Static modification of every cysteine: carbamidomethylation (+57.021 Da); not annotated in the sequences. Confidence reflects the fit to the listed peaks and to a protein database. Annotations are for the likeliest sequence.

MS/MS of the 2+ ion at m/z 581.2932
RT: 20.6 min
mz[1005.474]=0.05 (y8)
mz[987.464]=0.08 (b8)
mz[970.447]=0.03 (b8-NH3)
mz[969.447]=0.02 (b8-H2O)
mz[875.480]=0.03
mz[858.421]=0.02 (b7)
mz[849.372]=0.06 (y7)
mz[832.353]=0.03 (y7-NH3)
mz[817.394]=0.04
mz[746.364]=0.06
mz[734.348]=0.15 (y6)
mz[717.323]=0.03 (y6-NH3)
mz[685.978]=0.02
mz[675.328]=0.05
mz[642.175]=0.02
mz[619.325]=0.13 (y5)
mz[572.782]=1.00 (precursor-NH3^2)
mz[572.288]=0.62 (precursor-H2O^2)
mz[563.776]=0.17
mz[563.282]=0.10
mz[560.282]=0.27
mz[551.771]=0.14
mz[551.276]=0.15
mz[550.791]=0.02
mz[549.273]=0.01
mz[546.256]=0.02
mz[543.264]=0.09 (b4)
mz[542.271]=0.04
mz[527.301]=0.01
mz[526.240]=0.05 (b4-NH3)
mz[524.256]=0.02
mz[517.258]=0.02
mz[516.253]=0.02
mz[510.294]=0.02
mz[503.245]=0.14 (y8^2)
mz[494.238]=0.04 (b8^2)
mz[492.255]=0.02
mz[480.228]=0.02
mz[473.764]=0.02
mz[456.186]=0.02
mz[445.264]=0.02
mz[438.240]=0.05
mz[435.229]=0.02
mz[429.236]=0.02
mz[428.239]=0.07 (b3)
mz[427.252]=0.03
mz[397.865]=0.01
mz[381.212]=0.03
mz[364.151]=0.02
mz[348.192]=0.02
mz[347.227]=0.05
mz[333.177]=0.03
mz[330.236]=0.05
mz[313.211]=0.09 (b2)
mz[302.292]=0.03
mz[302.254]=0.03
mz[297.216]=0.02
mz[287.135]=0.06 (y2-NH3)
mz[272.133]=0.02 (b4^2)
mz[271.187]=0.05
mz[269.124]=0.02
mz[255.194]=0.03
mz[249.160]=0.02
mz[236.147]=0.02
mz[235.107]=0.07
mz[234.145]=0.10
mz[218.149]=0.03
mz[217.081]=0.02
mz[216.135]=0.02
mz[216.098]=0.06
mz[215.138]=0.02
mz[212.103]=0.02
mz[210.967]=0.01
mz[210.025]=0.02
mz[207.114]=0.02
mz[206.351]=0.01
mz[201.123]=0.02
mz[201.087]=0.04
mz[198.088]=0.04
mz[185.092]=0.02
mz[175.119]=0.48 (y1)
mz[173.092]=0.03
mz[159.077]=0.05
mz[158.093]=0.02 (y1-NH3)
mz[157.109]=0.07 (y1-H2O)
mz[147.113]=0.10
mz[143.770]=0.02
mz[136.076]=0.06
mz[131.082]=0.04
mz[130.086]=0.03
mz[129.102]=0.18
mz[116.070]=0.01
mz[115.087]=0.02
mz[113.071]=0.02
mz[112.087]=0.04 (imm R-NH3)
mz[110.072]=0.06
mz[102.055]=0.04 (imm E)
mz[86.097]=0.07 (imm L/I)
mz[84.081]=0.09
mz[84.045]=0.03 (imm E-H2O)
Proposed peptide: RRDDAMIER (99%)
Calculated mass: 1160.5720 Da
Precursor mass error: -0.2 ppm
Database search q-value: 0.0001
Protein: Cytochrome b-c1 complex subunit Rieske, mitochondrial (QCR, D7FK16)
Measured neutral mass: 1160.572 Da
Order not fixed by the main ion series: A5-I7

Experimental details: The sample material stems from Ectocarpus siliculosus. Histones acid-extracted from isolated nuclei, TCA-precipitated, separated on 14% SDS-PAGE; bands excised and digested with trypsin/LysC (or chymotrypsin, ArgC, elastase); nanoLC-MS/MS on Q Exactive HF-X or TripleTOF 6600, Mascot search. The sample: strain: Ec32; material: histones from isolated nuclei; extract: acid-extracted histones, SDS-PAGE gel band, protease digest. The digest was prepared with trypsin. Measured on Q Exactive HF-X (HCD).